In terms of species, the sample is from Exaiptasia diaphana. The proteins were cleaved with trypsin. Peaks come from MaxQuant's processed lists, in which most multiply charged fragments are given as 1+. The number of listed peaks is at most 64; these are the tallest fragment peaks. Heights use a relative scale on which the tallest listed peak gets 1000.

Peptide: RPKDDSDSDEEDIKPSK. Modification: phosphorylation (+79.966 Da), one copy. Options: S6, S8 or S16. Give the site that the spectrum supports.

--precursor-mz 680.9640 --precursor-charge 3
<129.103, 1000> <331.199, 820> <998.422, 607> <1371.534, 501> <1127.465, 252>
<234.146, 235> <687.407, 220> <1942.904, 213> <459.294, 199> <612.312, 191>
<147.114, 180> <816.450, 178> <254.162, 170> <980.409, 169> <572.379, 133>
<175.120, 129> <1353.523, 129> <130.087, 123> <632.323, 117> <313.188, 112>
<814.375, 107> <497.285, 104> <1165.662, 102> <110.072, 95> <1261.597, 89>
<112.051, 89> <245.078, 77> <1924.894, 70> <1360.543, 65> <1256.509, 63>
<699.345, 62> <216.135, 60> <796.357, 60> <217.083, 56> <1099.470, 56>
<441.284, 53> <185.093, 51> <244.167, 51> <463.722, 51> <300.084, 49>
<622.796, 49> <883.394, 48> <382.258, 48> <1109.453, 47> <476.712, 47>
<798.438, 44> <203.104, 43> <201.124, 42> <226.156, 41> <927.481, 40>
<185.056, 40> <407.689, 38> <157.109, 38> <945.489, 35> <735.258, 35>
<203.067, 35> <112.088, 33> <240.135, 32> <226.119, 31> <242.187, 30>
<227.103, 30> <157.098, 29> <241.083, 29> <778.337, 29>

The modification is located at S8, i.e. RPKDDSDS[+79.9663]DEEDIKPSK. The site that agrees with b7++ at 407.689, b6+ at 699.345 and b7+ at 814.375 is S8 and not S6. When tested against y2+ at 234.146, y3+ at 331.199 and y6+ at 687.407, the placement at S8 holds and the placement at S16 does not.

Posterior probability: 0.99
Fragment matches:
- 129.103: y1-H2O+
- 331.199: y3+
- 998.422: b9-H3PO4+
- 1371.534: b12-H3PO4+
- 1127.465: b10-H3PO4+
- 234.146: y2+
- 687.407: y6+
- 459.294: y4+
- 612.312: b5+
- 147.114: y1+
- 816.450: y7+
- 254.162: b2+
- 572.379: y5+
- 130.087: y1-NH3+
- 313.188: y3-H2O+
- 814.375: b7+
- 497.285: b4+
- 245.078: DE internal
- 1256.509: b11-H3PO4+
- 699.345: b6+
- 216.135: y2-H2O+
- 796.357: b7-H2O+
- 217.083: DE-CO internal
- 441.284: y4-H2O+
- 185.093: PS internal
- 883.394: b8-H3PO4+
- 382.258: b3+
- 798.438: y7-H2O+
- 226.156: PK internal
- 927.481: y8-H2O+
- 185.056: DS-H2O internal
- 407.689: b7++
- 945.489: y8+
- 735.258: b12++
- 203.067: DS internal
- 112.088: imm(R-NH3)
- 242.187: IK internal
- 157.098: y3-H2O++